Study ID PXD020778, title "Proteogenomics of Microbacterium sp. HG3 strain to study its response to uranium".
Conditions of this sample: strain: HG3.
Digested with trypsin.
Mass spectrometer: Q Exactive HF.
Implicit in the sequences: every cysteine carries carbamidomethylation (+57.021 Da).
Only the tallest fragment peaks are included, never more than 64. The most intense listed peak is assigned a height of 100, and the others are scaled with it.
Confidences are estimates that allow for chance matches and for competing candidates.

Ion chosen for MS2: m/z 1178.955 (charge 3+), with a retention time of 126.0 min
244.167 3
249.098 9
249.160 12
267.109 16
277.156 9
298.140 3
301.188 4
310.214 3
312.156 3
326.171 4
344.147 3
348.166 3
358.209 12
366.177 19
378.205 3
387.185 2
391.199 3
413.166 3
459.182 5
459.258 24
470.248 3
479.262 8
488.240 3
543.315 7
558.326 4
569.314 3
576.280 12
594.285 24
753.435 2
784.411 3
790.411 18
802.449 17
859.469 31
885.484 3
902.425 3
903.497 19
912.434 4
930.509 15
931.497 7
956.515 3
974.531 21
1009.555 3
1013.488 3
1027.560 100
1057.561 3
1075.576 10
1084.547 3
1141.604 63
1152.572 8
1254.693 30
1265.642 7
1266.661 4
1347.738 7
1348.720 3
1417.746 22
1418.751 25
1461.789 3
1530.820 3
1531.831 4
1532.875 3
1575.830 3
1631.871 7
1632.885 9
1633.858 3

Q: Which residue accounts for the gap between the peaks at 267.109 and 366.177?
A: The spacing of 99.068 matches valine (V), whose residue mass is 99.068.

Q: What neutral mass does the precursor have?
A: 3533.843 Da, obtained as 3 × (m/z − 1.00728).

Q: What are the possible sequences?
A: EHVIDPVLATTGLDLDDVTLYINPAGPFVTGGPK
Est. probability: 99%

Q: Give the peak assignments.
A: 244.167 y2 | 249.098 b2-18 | 249.160 int LY-28 | 267.109 b2 | 277.156 int LY | 301.188 y3 | 310.214 int PVL | 312.156 int DPV | 326.171 int IDP | 344.147 int DLD | 348.166 b3-18 | 358.209 y4 | 366.177 b3 | 378.205 int TLY | 387.185 int TGLD | 391.199 int YIN | 459.258 y5 | 479.262 b4 | 558.326 y6 | 576.280 b5-18 | 594.285 b5 | 790.411 b7 | 802.449 y8 | 859.469 y9 | 885.484 b8-18 | 903.497 b8 | 930.509 y10 | 956.515 b9-18 | 974.531 b9 | 1009.555 y11-18 | 1027.560 y11 | 1057.561 b10-18 | 1075.576 b10 | 1141.604 y12 | 1254.693 y13 | 1417.746 y14 | 1418.751 y14 isotope | 1530.820 y15 | 1531.831 y15 isotope | 1631.871 y16 | 1632.885 y16 isotope

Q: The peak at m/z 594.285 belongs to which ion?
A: The ion b5 accounts for m/z 594.285: the first 5 residues (EHVID), charge 1+.